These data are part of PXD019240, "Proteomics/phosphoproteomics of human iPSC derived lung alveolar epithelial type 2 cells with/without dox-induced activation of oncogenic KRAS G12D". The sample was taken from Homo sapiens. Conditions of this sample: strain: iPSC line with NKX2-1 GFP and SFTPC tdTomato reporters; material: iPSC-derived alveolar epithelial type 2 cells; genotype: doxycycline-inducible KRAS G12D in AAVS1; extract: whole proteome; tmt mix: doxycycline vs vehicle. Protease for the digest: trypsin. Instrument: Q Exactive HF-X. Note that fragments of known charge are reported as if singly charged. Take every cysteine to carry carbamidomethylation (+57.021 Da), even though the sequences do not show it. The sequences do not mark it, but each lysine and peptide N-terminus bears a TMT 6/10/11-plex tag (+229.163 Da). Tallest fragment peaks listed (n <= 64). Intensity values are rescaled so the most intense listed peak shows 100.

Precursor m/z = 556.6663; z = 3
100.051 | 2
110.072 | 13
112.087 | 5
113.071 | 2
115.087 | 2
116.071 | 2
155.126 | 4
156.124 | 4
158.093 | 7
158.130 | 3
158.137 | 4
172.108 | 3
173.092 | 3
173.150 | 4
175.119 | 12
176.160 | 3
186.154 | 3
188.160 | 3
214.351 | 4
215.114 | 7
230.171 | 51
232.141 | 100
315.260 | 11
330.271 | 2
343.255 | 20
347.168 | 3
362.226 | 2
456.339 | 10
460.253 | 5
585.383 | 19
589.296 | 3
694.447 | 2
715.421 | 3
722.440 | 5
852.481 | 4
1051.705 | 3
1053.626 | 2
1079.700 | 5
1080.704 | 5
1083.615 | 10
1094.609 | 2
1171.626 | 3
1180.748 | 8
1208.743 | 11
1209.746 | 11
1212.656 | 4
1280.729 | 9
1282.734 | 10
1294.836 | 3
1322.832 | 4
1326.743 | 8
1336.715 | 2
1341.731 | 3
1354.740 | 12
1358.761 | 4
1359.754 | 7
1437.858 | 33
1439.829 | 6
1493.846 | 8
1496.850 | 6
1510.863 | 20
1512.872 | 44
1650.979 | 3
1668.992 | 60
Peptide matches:
1. LLEHKEIDGR [99%]
Modified residues: only the fixed ones
Precursor error: -0.1 ppm
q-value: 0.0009
Protein: 26S proteasome regulatory subunit 10B (PSMC6, P62333)
Neutral mass: 1666.977 Da
Order taken from the database: none
Peak labels: imm H 110.07; imm R-NH3 112.09; y1-NH3 158.09; y1 175.12; y2-NH3 215.11; intact tag 230.17; y2 232.14; a1 315.26; b1 343.26; y3 347.17; b2 456.34; y4 460.25; b3 585.38; y5 589.30; a4 694.45; KEID internal 715.42; b4 722.44; a5 1051.71; b5 1079.70; b5 13C 1080.70; y7 1083.62; a6 1180.75; b6 1208.74; b6 13C 1209.75; y8 1212.66